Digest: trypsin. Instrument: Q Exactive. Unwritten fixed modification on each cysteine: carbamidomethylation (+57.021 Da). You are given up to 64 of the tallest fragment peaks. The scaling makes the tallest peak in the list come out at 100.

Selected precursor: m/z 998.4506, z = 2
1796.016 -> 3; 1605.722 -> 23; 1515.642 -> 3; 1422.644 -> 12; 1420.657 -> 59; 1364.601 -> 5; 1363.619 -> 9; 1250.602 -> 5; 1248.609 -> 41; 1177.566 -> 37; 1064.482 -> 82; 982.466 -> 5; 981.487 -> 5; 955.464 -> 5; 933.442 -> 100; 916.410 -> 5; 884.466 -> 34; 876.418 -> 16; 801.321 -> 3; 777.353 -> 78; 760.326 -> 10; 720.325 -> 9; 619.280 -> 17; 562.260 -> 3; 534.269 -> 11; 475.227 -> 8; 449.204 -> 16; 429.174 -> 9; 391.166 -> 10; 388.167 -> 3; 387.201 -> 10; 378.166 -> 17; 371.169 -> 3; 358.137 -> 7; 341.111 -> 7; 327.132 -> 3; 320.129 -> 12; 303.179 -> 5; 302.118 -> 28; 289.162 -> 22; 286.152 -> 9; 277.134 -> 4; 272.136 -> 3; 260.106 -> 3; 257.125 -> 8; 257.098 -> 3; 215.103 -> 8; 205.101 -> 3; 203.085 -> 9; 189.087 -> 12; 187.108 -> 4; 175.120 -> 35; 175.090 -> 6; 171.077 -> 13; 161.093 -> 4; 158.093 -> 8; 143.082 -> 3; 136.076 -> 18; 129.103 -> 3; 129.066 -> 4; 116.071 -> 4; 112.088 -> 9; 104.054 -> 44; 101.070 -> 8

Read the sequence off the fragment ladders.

The precursor at m/z 998.4506 with charge 2+ has a neutral mass of 1994.887 Da.

y series from the C-terminal end, starting value H2O + H+ (19.018):
y1 175.120: +156.102 = R
y2 289.162: +114.042 = N
y? 475.227: +186.065 = tentatively W, or A + D, or E + G, order unknown
y? 562.260: +87.033 = S
y? 619.280: +57.020 = G
y? 720.325: +101.045 = T
y? 777.353: +57.028 = G
y? 876.418: +99.065 = V
y? 933.442: +57.024 = G
y? 1064.482: +131.040 = M
y? 1177.566: +113.084 = L/I
y? 1248.609: +71.043 = A
y? 1363.619: +115.010 = D
y? 1420.657: +57.038 = G
y? 1605.722: +185.065 = tentatively A + N, or G + Q, order unknown
MH+ minus the last y ion: 390.17 = residues not identified by this step

With a proton (1.007) as the starting point, the b ladder from the N-terminus reads:
b2 189.087: +188.080 = tentatively G + M, or S + T, order unknown
b3 320.129: +131.042 = M
b4 391.166: +71.037 = A

Result: [188.080 Da]MA[185.065 Da]GDALMGVGTGS[186.065 Da]NR, incomplete where a mass is shown. Mass does not tell L from I, so L stands for either.

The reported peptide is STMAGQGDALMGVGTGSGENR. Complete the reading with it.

Gap 188.080 -> ST (188.080)
Gap 185.065 -> GQ (185.080)
Gap 186.065 -> GE (186.064)
Its calculated mass is 1994.879 Da, and the precursor gives 1994.887.

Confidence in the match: high
Fragment matches: 101.070 is imm. Q; 104.054 is imm. M; 112.088 is imm. R-NH3; 129.066 is int(AG); 158.093 is y1-NH3; 161.093 is a2; 171.077 is b2-H2O; 175.090 is int(MA-CO); 175.120 is y1; 189.087 is b2; 203.085 is int(MA); 257.125 is int(AGQ); 260.106 is int(MAG); 272.136 is y2-NH3; 289.162 is y2; 302.118 is b3-H2O; 320.129 is b3; 358.137 is int(GQGD); 388.167 is int(MAGQ); 391.166 is b4; 475.227 is y4; 562.260 is y5; 619.280 is y6; 720.325 is y7; 760.326 is y8-NH3; 777.353 is y8; 801.321 is b9-H2O; 876.418 is y9; 916.410 is y10-NH3; 933.442 is y10; 1064.482 is y11; 1177.566 is y12; 1248.609 is y13; 1363.619 is y14; 1420.657 is y15; 1605.722 is y17